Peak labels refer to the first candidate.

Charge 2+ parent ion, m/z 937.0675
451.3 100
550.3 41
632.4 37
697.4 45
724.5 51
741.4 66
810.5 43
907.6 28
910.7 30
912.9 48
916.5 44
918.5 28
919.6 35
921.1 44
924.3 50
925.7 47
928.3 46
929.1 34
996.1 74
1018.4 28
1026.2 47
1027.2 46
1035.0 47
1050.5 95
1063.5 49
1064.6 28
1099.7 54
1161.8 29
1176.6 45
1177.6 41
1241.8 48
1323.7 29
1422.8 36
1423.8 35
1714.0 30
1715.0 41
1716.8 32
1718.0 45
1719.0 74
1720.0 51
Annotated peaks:
m/z 451.3: y1
m/z 550.3: y2
m/z 697.4: y3
m/z 810.5: y4
m/z 1241.8: y9
m/z 632.4: b3
m/z 907.6: b6
m/z 1063.5: b8
m/z 1176.6: b9
m/z 1323.7: b10
m/z 1422.8: b11
m/z 928.3: p-H2O^2
m/z 1064.6: b8 M+1
m/z 1177.6: b9 M+1
m/z 1423.8: b11 M+1
Candidate: [TMTpro]-EVVSSTGVLFVK[TMTpro] - 99%
Elemental formula: C74[13C]14H147N15[15N]4O24
Monoisotopic mass: 1872.1217 Da
Explained intensity: 36%
Cleavages seen: 6 of 11
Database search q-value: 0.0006
Protein match: Inactive tyrosine-protein kinase transmembrane receptor ROR1 (ROR1, Q01973)
Location: 138-149
Organism: Homo sapiens
Precursor neutral mass: 1872.120 Da
Residues the ladder does not order: E1-V3, S4-T6, G7-V8

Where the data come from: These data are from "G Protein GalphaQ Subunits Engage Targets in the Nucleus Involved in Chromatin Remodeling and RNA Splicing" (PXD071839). Sample origin: Homo sapiens. Recorded for this sample: strain: HEK293A; material: cells; extract: streptavidin pulldown of biotinylated proteins; multiplexed conditions: Galphaq(Q209L)-TurboID, Galphaq(wild type)-TurboID, TurboID-CaaX control. Protease used: trypsin. Instrument: Orbitrap Fusion, CID. Expect fragment mass errors of up to 0.5 m/z.